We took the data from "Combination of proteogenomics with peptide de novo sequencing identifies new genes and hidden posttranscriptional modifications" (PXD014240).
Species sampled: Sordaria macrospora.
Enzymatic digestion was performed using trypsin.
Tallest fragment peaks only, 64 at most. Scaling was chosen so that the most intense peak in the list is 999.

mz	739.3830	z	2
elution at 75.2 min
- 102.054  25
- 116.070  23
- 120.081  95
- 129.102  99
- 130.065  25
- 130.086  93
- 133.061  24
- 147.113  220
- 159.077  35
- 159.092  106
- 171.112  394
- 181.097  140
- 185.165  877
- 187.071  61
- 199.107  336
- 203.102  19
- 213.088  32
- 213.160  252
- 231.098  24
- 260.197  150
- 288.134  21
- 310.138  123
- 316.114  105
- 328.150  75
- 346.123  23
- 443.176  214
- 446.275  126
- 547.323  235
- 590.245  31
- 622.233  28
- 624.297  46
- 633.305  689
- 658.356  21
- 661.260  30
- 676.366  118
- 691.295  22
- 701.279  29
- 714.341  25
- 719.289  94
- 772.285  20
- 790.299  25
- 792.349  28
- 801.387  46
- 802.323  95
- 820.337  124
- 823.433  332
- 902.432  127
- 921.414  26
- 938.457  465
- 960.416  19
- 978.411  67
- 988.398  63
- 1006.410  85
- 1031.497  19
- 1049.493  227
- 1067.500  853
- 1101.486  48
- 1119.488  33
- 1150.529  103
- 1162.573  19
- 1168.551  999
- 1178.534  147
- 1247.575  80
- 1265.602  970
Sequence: IVPTEDFETWLK
Confidence: very high, 99%
Mods: none | Molecular formula: C70H104N14O21 | Monoisotopic mass: 1476.7500 Da | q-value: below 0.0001 | Protein: NmrA-like domain-containing protein (SMACR_05656, A0A8S8ZG92) | Organism: Sordaria macrospora | Measured neutral mass: 1476.751 Da | Stretches of unproven order: I1-V2
What each peak is:
m/z 102.054: imm(E)
m/z 120.081: imm(F)
m/z 129.102: y1-H2O
m/z 130.086: y1-NH3
m/z 147.113: y1
m/z 159.092: imm(W)
m/z 171.112: internal-PT-CO
m/z 181.097: internal-PT-H2O
m/z 185.165: a2
m/z 199.107: internal-PT
m/z 203.102: internal-TE-CO
m/z 213.088: internal-TE-H2O
m/z 213.160: b2
m/z 231.098: internal-TE
m/z 260.197: y2
m/z 288.134: internal-TW
m/z 310.138: internal-PTE-H2O
m/z 328.150: internal-PTE
m/z 346.123: internal-TED
m/z 443.176: internal-PTED
m/z 446.275: y3
m/z 547.323: y4
m/z 590.245: internal-PTEDF
m/z 624.297: y10-H2O 2+
m/z 633.305: y10 2+
m/z 658.356: y5-H2O
m/z 676.366: y5
m/z 719.289: internal-PTEDFE
m/z 823.433: y6
m/z 938.457: y7
m/z 1049.493: y8-H2O
m/z 1067.500: y8
m/z 1168.551: y9
m/z 1265.602: y10